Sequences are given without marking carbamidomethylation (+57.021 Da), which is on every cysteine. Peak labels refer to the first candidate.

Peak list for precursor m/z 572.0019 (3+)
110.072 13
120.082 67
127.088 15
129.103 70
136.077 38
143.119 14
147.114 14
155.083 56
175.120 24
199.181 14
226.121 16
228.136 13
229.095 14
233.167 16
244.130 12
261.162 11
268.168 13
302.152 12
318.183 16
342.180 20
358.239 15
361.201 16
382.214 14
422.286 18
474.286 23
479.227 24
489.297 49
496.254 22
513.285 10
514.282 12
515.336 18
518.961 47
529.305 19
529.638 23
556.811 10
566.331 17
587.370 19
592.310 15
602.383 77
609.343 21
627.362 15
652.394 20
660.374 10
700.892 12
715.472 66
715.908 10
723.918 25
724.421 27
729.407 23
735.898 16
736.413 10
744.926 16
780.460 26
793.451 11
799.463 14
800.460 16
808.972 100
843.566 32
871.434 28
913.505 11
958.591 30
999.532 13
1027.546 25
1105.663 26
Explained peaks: immonium F 120.08, a2 127.09, y1-H2O 129.10, y1 147.11, b2 155.08, internal-LN 228.14, internal-NN 229.10, internal-LF-CO 233.17, internal-DK 244.13, internal-LF 261.16, b3 268.17, internal-LNN 342.18, y5++ 358.24, b4 382.21, y6++ 422.29, b5-NH3 479.23, y3 489.30, b5 496.25, b10++ 556.81, parent-NH3+++ 566.33, b6-NH3 592.31, y4 602.38, b6 609.34, y5 715.47, y11++ 723.92, y11++ isotope 724.42, y12++ 780.46, y13-NH3++ 800.46, y13++ 808.97, y6 843.57, b8 871.43, y7 958.59, b9 999.53, y8 1105.66
Assignment: PGLNNLFDKLIWRK
Probability: 0.99
Modifications: none
Elemental formula: C81H128N22O19
Calculated monoisotopic mass: 1712.9726 Da
Bonds covered: 12 of 13
Source protein: Short transient receptor potential channel 4-associated protein (TRPC4AP, Q8TEL6)
Organism: Homo sapiens
Observed mass: 1712.984 Da
Order taken from the database: W12-R13

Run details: The sample under study is from Homo sapiens. The fragmentation method was HCD.